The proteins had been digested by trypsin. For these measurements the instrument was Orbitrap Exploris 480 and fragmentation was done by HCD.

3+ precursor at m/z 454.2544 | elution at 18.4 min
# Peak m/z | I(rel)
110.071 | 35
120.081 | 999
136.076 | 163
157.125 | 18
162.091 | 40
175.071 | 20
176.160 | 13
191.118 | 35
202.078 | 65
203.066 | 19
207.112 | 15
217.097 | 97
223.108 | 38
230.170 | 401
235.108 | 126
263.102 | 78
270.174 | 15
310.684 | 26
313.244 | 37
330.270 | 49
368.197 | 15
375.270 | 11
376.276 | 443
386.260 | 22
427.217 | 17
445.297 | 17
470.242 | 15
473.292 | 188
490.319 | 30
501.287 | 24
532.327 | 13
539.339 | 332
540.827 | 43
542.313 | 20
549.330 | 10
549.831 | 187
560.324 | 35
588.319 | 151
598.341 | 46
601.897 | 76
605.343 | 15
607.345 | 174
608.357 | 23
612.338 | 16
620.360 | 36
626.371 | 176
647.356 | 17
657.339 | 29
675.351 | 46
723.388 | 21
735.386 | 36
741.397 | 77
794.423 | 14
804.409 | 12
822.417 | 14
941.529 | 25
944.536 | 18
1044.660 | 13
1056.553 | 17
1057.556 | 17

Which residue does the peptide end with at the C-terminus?
Lysine, symbol K.

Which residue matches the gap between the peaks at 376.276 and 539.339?
It works out to 163.063, which fits tyrosine (Y) (residue mass 163.063).

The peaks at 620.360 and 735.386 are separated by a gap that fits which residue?
The distance between the peaks is 115.026, which fits the residue mass of aspartate (D), 115.027.

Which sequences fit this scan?
FDK[TMT6plex]DSYK[TMT6plex], 0.99

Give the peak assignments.
- 120.08: imm. F
- 136.08: imm. Y
- 175.07: internal-DS-CO
- 203.07: internal-DS
- 230.17: whole tag
- 235.11: a2
- 263.10: b2
- 270.17: y2++
- 310.68: b3++
- 368.20: b4++
- 376.28: y1
- 445.30: internal-DK[TMT6plex]-CO
- 473.29: internal-DK[TMT6plex]
- 539.34: y2
- 540.83: y5-H2O++
- 542.31: internal-K[TMT6plex]DS-H2O
- 549.83: y5++
- 560.32: internal-K[TMT6plex]DS
- 588.32: internal-DK[TMT6plex]D
- 598.34: y6-H2O++
- 607.35: y6++
- 608.36: y3-H2O
- 620.36: b3
- 626.37: y3
- 675.35: internal-DK[TMT6plex]DS
- 723.39: y4-H2O
- 735.39: b4
- 741.40: y4
- 794.42: a5
- 804.41: b5-H2O
- 822.42: b5

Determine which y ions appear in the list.
y1, y2, y3, y4, y5 and y6.

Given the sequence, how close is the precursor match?
m/z calculated: 454.2553. Resulting error: -1.9 ppm.